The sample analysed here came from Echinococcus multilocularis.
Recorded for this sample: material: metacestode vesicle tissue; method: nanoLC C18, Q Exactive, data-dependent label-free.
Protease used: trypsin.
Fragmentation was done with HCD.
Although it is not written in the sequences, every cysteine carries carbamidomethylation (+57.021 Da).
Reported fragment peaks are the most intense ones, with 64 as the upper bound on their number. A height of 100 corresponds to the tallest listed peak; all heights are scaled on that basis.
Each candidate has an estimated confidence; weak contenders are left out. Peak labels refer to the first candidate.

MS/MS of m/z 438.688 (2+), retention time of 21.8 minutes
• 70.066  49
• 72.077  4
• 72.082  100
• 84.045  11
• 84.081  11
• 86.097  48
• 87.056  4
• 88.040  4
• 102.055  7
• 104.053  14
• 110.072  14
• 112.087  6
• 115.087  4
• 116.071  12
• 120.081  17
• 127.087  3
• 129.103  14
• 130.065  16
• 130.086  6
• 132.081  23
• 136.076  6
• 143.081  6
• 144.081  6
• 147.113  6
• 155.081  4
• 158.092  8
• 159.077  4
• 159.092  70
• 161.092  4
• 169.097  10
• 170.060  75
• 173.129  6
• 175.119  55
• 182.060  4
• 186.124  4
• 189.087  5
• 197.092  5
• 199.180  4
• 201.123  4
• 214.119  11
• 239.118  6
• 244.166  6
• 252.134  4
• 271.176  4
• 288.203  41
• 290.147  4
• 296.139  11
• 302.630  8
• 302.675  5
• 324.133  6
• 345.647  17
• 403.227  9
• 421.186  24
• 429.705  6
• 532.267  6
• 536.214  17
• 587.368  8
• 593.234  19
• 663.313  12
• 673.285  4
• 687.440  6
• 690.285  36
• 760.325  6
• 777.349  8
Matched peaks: 70.07 imm P, 88.04 imm D, 104.05 imm M, 112.09 imm R-NH3, 158.09 y1-NH3, 159.09 imm W, 175.12 y1, 290.15 y2, 345.65 y6 2+, 421.19 y3, 536.21 y4, 593.23 y5, 690.29 y6
Match: WPGDMDR
Match confidence: 99%
Also possible: nothing close
PTMs: none; Formula: C37H53N11O12S; Matched intensity: 34%; Bond coverage: 6 of 6; Source protein: Alpha-1,4 glucan phosphorylase (EmuJ_000501500, A0A068XZS0); Protein positions: 415-421; Neutral mass: 875.361 Da; Residues whose order the peaks leave open: none